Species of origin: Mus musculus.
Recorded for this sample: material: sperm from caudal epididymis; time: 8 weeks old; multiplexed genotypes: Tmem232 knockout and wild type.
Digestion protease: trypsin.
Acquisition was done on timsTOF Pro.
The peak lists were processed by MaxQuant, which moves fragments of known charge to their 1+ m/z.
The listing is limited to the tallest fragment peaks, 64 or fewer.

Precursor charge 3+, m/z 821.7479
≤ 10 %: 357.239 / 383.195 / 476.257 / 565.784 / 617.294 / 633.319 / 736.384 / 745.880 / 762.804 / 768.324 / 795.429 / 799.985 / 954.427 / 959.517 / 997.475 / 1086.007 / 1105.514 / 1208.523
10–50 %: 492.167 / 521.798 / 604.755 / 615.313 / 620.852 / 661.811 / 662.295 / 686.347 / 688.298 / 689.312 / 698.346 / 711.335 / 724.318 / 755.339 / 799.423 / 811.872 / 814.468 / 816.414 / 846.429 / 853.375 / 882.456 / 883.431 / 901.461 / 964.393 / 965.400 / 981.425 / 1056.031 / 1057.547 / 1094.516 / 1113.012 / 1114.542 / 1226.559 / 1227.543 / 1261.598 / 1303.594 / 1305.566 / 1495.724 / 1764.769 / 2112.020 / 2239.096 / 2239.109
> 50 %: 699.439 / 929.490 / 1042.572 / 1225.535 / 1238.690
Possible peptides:
- LFDKETFDNDPVLDDPLQITK | 90%
PTMs: none | Mass error: +0.1 ppm | Source protein: TBC1 domain family member 8B (Tbc1d8b, A3KGB4) | Location: 255-275 | Taxon: Mus musculus
Fragment annotation: y6 = 699.439, y7 = 814.468, y8 = 929.490, y9 = 1042.572, y9++ = 521.798, y11 = 1238.690, b5 = 633.319, b10 = 1225.535, b11++ = 661.811, b12++ = 711.335, b15 = 1764.769, b5-H2O = 615.313, b10-NH3 = 1208.523, b10-NH3++ = 604.755, b11-NH3 = 1305.566